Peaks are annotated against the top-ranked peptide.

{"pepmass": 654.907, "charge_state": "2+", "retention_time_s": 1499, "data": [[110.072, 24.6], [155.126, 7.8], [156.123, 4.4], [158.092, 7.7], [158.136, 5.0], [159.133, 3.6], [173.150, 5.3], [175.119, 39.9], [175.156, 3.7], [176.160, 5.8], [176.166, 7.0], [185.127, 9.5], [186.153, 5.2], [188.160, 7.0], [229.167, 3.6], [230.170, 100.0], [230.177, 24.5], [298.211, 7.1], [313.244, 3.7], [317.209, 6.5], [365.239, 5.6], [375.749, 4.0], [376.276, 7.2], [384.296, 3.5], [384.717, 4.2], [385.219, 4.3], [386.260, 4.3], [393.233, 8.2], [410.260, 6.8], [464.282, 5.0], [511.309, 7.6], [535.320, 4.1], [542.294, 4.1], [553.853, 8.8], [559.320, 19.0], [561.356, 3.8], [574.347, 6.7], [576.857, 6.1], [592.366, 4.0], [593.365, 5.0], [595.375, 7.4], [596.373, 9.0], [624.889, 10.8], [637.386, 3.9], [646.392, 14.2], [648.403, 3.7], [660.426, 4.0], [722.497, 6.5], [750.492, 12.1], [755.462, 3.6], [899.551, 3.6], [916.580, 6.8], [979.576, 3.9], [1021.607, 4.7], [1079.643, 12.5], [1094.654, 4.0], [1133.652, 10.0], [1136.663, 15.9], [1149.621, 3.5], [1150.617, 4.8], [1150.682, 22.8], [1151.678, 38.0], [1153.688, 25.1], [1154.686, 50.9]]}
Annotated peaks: 175.119 = y1 | 559.320 = y5 | 916.580 = y6 | 393.233 = b1 | 750.492 = b2 | 1021.607 = b5 | 511.309 = b5++ | 158.092 = y1-NH3 | 542.294 = y5-NH3 | 899.551 = y6-NH3 | 365.239 = a1 | 722.497 = a2 | 646.392 = p-NH3++ | 230.170 = intact tag
Peptide: (tmt)-YK(tmt)PSSLR
Posterior probability: 90%
Modifications: a TMT 6/10/11-plex tag on the N-terminus and a TMT 6/10/11-plex tag on K2 | Intensity explained: 35% | Bonds covered: 4 of 6 | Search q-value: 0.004 | From protein: NADH dehydrogenase [ubiquinone] 1 beta subcomplex subunit 4 (NDUFB4, O95168) | Position in protein: 6-12 | Measured neutral mass: 1307.799 Da | Order taken from the database: P3-S5

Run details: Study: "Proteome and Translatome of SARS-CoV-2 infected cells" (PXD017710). Source organism: Homo sapiens. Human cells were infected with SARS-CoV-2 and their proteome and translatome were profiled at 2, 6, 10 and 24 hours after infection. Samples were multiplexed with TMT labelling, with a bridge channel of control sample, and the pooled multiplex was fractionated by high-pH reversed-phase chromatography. Sample details: run type: fraction series; material: cells; fraction: 7. Protease for the digest: trypsin. Run on Q Exactive HF, fragmented with HCD.